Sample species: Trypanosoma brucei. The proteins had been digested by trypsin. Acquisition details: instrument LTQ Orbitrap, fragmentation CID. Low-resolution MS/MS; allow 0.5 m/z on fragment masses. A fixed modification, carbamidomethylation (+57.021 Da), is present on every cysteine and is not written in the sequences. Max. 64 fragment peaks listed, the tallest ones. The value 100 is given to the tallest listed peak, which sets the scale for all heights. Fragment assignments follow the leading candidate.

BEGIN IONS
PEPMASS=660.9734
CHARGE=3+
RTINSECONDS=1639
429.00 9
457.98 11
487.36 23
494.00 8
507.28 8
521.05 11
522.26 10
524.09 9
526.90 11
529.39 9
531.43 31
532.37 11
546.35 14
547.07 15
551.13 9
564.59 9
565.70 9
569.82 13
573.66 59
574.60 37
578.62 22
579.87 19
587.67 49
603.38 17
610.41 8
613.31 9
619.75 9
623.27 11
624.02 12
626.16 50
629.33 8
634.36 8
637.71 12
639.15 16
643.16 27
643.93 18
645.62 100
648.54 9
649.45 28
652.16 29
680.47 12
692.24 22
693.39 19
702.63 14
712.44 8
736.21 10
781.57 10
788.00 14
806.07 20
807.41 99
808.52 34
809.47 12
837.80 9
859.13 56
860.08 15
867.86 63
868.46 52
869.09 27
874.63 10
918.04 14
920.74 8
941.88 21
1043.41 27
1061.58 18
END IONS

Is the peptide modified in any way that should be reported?
No, none.

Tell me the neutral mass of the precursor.
1979.898 Da. Working: subtract the proton mass 1.00728 from the m/z, then multiply by 3.

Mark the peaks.
507.28 y5 | 692.24 y8 | 807.41 y9 | 579.87 y12^2+ | 788.00 y16^2+ | 867.86 y17^2+ | 1061.58 b9 | 531.43 b9^2+ | 587.67 b10^2+ | 645.62 b11^2+ | 702.63 b13^2+ | 781.57 b15^2+ | 874.63 b17^2+ | 918.04 b18^2+ | 623.27 b5 or y13^2+ | 808.52 y9 M+1

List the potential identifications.
VFCDTLSHTIDGGASDASK
Posterior probability: 99%

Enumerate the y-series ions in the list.
y5, y8, y9, y12, y16 and y17.

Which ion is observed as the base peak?
What appears at m/z 645.62 is b11^2+, namely the first 11 residues (VFCDTLSHTID), charge 2+.